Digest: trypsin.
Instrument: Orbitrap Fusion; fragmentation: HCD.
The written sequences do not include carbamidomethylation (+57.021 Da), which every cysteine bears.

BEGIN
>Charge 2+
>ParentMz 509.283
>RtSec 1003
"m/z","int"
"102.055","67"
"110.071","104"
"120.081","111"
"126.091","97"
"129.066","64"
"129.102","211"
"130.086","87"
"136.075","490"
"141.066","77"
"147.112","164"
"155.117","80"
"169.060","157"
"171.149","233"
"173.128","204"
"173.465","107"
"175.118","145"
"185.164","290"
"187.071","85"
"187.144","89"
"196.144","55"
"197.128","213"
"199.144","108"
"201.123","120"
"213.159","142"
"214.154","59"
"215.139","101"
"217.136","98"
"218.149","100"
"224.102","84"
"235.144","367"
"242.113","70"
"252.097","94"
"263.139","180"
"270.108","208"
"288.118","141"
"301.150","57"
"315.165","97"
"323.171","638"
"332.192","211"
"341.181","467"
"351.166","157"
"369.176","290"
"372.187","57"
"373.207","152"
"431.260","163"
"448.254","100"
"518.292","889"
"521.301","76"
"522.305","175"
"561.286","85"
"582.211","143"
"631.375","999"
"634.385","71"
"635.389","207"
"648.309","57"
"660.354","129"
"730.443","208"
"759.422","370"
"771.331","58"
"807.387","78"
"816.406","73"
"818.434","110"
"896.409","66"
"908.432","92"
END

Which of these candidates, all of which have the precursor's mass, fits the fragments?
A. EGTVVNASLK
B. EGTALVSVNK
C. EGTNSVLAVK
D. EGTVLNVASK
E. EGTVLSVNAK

It is E, EGTVLSVNAK.

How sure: firm
Peak identities:
- 102.055: a1
- 129.102: y1-H2O
- 130.086: y1-NH3
- 147.112: y1
- 169.060: b2-H2O
- 187.071: b2
- 201.123: y2-NH3
- 218.149: y2
- 270.108: b3-H2O
- 288.118: b3
- 301.150: internal SVN
- 315.165: y3-NH3
- 332.192: y3
- 369.176: b4-H2O
- 372.187: internal SVNA
- 431.260: y4
- 518.292: y5
- 631.375: y6
- 730.443: y7